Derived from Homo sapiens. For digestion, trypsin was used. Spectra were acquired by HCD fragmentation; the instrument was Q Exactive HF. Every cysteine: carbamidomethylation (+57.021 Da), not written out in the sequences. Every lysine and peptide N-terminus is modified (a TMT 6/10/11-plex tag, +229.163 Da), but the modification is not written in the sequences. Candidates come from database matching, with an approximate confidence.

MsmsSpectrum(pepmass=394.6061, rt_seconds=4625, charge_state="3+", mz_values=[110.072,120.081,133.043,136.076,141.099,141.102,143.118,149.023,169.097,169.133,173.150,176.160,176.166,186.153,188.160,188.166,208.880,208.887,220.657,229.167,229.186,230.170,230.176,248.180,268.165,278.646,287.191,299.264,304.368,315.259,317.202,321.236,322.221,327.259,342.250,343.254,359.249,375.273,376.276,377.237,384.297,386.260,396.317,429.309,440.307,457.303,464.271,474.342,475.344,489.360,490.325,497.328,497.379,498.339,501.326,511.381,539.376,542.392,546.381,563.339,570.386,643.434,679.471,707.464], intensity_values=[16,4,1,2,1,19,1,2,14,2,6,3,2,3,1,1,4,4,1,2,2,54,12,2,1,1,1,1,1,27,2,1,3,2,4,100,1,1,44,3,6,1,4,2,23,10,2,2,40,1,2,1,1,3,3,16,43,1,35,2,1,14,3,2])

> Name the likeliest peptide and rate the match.
LPVPAVK
ID confidence: secure

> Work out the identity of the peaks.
{"b1": 343.254, "whole tag": 230.170, "y1": 376.276, "b3": 539.376, "y2": 475.344, "y3": 546.381, "a1": 315.259, "b2": 440.307, "PA-CO internal": 141.102, "a3": 511.381, "PA internal": 169.097, "y4": 643.434, "y4²⁺": 322.221, "a5": 679.471, "b5": 707.464, "y1-NH3": 359.249, "VPA internal": 268.165}

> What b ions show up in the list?
b1, b2, b3 and b5.

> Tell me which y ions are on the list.
y1, y2, y3 and y4.